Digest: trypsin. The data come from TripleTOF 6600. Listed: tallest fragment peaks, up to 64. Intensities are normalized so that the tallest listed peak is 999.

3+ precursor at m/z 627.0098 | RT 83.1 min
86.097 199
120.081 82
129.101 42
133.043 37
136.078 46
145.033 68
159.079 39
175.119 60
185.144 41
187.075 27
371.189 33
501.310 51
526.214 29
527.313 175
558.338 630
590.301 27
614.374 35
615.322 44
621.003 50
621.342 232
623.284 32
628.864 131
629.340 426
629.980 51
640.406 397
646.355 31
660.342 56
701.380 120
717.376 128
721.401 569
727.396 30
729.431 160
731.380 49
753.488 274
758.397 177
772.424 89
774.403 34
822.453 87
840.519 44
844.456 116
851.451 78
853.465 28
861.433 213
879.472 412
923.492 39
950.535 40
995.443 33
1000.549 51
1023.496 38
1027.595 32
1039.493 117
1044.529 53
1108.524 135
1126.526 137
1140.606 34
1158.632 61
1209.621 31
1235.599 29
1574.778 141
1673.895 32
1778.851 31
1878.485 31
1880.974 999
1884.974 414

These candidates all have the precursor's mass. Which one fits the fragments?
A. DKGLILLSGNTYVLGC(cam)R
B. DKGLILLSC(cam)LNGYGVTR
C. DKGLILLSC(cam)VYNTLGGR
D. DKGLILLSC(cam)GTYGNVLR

The answer is DKGLILLSC(cam)GTYGNVLR, option D.

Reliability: 99%
Peak identities: y1 (175.119), y4 (501.310), y5 (558.338), y6 (721.401), y7 (822.453), y8 (879.472), y9 (1039.493), y10 (1126.526), b5 (527.313), b6 (640.406), b7 (753.488), b8 (840.519), b9 (1000.549), b11 (1158.632), y10-H2O (1108.524), b11-H2O (1140.606), b15-NH3 (1574.778), b16-NH3^2 (844.456), p-H2O^3 (621.003), p-NH3^3 (621.342), immonium L/I (86.097), immonium C(cam) (133.043), immonium Y (136.078)